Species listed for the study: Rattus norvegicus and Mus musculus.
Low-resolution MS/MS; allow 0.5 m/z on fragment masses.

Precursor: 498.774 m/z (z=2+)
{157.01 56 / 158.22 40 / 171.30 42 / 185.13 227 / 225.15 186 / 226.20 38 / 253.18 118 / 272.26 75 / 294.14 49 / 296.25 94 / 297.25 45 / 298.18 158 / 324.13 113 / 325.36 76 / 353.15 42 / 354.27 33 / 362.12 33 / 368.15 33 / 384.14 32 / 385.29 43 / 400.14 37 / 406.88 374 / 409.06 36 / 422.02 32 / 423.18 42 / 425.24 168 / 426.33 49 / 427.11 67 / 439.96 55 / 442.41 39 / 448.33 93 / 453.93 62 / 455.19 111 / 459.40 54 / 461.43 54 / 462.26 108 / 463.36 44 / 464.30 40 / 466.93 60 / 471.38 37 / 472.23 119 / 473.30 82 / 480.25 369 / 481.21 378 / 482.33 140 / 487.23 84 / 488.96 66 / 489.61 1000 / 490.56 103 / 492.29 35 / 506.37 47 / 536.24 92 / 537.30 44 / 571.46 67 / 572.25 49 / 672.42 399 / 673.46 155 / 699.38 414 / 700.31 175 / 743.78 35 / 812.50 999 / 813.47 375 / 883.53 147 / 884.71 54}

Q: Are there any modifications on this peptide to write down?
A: Yes. Modification list: oxidation on M7.

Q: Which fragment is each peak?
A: 294.14 = y2 +M(+15.99)K; 536.24 = y4 +EL; 699.38 = y5 +Y; 812.50 = y6 +L; 406.88 = y6(2+); 883.53 = y7 +A; 185.13 = b2 +IA; 298.18 = b3 +L; 489.61 = p-H2O(2+); 537.30 = y4 13C; 700.31 = y5 13C; 813.47 = y6 13C; 884.71 = y7 13C

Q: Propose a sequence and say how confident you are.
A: IALYELM(+15.99)K
Est. probability: 99%